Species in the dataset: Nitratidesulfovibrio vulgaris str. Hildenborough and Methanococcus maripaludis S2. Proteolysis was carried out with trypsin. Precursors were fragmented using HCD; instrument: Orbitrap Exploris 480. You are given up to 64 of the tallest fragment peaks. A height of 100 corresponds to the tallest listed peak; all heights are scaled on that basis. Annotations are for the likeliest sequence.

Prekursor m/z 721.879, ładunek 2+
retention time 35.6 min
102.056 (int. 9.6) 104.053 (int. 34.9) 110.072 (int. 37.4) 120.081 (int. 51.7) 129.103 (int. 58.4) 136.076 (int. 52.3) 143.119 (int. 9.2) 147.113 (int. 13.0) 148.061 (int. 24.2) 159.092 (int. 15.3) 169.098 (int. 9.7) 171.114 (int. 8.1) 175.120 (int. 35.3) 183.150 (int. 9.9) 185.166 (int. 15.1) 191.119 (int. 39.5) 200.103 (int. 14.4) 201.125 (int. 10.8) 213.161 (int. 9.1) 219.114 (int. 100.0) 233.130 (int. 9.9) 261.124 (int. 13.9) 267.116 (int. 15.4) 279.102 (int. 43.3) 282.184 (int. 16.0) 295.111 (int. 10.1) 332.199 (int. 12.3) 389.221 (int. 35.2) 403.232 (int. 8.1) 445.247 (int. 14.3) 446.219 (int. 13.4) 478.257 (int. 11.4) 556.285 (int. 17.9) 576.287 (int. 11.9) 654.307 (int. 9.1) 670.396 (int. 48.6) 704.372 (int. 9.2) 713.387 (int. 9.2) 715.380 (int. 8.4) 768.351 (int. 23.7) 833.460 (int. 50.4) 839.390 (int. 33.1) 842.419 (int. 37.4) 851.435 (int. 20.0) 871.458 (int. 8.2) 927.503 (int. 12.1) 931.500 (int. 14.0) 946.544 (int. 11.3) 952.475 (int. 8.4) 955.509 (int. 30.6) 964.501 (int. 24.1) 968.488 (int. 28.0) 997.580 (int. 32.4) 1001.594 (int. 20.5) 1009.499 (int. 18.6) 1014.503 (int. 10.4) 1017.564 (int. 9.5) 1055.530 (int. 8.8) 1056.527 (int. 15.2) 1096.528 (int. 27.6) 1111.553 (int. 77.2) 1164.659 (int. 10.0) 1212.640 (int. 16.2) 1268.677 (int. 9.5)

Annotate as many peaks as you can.
148.061 (y1), 279.102 (y2), 851.435 (y7), 1014.503 (y8), 1111.553 (y9), 556.285 (y9^2), 219.114 (b2), 332.199 (b3), 1001.594 (b9), 1164.659 (b10), 191.119 (a2), 282.184 (internal-AIP), 389.221 (internal-PYK), 445.247 (internal-AIPY), 576.287 (internal-PAIYM), 670.396 (internal-PYKPAI), 102.056 (E immonium), 104.053 (M immonium), 120.081 (F immonium), 136.076 (Y immonium)

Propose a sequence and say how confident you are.
- FAIPYKPAIYME [99%]

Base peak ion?
The peak at m/z 219.114 is assigned to b2, which represents the first 2 residues (FA), charge 1+.

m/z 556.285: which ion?
mz=556.285; ion=y9^2; description=the last 9 residues (PYKPAIYME), charge 2+